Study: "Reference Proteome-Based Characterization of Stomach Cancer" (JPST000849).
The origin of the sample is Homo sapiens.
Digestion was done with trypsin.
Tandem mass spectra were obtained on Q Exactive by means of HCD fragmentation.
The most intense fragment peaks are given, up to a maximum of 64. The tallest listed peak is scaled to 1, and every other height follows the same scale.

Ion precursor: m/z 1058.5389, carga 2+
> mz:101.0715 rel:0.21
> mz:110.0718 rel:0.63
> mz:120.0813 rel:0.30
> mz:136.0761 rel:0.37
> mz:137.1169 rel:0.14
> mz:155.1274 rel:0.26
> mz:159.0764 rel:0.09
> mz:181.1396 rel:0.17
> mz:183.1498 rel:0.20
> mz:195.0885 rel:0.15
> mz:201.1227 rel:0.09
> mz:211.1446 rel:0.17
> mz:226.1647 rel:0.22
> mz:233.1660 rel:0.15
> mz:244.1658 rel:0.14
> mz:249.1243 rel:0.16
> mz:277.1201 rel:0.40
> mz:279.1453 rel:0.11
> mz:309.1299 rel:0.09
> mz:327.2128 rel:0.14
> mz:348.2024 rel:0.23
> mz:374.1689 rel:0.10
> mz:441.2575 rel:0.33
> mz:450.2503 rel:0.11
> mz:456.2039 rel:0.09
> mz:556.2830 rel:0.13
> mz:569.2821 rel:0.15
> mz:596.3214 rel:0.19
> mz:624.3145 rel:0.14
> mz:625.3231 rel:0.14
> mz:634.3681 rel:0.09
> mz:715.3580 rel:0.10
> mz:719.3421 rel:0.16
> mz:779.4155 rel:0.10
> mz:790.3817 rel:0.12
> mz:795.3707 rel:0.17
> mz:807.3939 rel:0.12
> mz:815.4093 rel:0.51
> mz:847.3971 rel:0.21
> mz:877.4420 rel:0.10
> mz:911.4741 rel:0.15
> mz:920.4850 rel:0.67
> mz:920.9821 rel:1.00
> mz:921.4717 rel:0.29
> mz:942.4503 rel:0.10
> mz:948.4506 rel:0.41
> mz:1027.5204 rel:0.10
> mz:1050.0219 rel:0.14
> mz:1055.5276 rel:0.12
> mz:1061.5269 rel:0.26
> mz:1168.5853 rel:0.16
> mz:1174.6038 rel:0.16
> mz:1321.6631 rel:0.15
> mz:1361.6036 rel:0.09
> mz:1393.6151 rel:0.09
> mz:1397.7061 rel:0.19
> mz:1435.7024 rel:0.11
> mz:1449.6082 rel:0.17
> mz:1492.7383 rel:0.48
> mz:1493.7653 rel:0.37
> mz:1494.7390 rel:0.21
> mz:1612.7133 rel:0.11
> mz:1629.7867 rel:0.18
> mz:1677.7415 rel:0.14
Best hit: FEPIHGNFLLTGAYDNTAK(+8.01)
Posterior probability: 99%
Mods: a heavy SILAC label on K19 | Theoretical neutral mass: 2115.0517 Da | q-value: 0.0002 | Source protein: U4/U6 small nuclear ribonucleoprotein Prp4 (PRPF4, O43172) | Protein's organism: Homo sapiens | Observed mass: 2115.063 Da
Explained peaks:
> mz:101.0715 rel:0.21 annotation:?
> mz:110.0718 rel:0.63 annotation:Imm-H
> mz:120.0813 rel:0.30 annotation:Imm-F
> mz:136.0761 rel:0.37 annotation:Imm-Y
> mz:137.1169 rel:0.14 annotation:y1-H2O
> mz:155.1274 rel:0.26 annotation:y1
> mz:159.0764 rel:0.09 annotation:int(TG)
> mz:181.1396 rel:0.17 annotation:?
> mz:183.1498 rel:0.20 annotation:int(PI-CO)
> mz:195.0885 rel:0.15 annotation:int(HG)
> mz:201.1227 rel:0.09 annotation:?
> mz:211.1446 rel:0.17 annotation:int(PI)
> mz:226.1647 rel:0.22 annotation:y2
> mz:233.1660 rel:0.15 annotation:?
> mz:244.1658 rel:0.14 annotation:?
> mz:249.1243 rel:0.16 annotation:a2
> mz:277.1201 rel:0.40 annotation:b2
> mz:279.1453 rel:0.11 annotation:?
> mz:309.1299 rel:0.09 annotation:int(HGN)
> mz:327.2128 rel:0.14 annotation:y3
> mz:348.2024 rel:0.23 annotation:int(PIH)
> mz:374.1689 rel:0.10 annotation:b3
> mz:441.2575 rel:0.33 annotation:y4
> mz:450.2503 rel:0.11 annotation:?
> mz:456.2039 rel:0.09 annotation:?
> mz:556.2830 rel:0.13 annotation:y5
> mz:569.2821 rel:0.15 annotation:?
> mz:596.3214 rel:0.19 annotation:a5
> mz:624.3145 rel:0.14 annotation:b5
> mz:625.3231 rel:0.14 annotation:?
> mz:634.3681 rel:0.09 annotation:?
> mz:715.3580 rel:0.10 annotation:?
> mz:719.3421 rel:0.16 annotation:y6
> mz:779.4155 rel:0.10 annotation:?
> mz:790.3817 rel:0.12 annotation:y7
> mz:795.3707 rel:0.17 annotation:b7
> mz:807.3939 rel:0.12 annotation:?
> mz:815.4093 rel:0.51 annotation:y15^2
> mz:847.3971 rel:0.21 annotation:y8
> mz:877.4420 rel:0.10 annotation:?
> mz:911.4741 rel:0.15 annotation:y17-H2O^2
> mz:920.4850 rel:0.67 annotation:y17^2
> mz:920.9821 rel:1.00 annotation:y17^2+i
> mz:921.4717 rel:0.29 annotation:?
> mz:942.4503 rel:0.10 annotation:b8
> mz:948.4506 rel:0.41 annotation:y9
> mz:1027.5204 rel:0.10 annotation:?
> mz:1050.0219 rel:0.14 annotation:precursor-NH3^2
> mz:1055.5276 rel:0.12 annotation:b9
> mz:1061.5269 rel:0.26 annotation:y10
> mz:1168.5853 rel:0.16 annotation:?
> mz:1174.6038 rel:0.16 annotation:y11
> mz:1321.6631 rel:0.15 annotation:y12
> mz:1361.6036 rel:0.09 annotation:?
> mz:1393.6151 rel:0.09 annotation:?
> mz:1397.7061 rel:0.19 annotation:b13
> mz:1435.7024 rel:0.11 annotation:y13
> mz:1449.6082 rel:0.17 annotation:?
> mz:1492.7383 rel:0.48 annotation:y14
> mz:1493.7653 rel:0.37 annotation:?
> mz:1494.7390 rel:0.21 annotation:?
> mz:1612.7133 rel:0.11 annotation:?
> mz:1629.7867 rel:0.18 annotation:y15
> mz:1677.7415 rel:0.14 annotation:?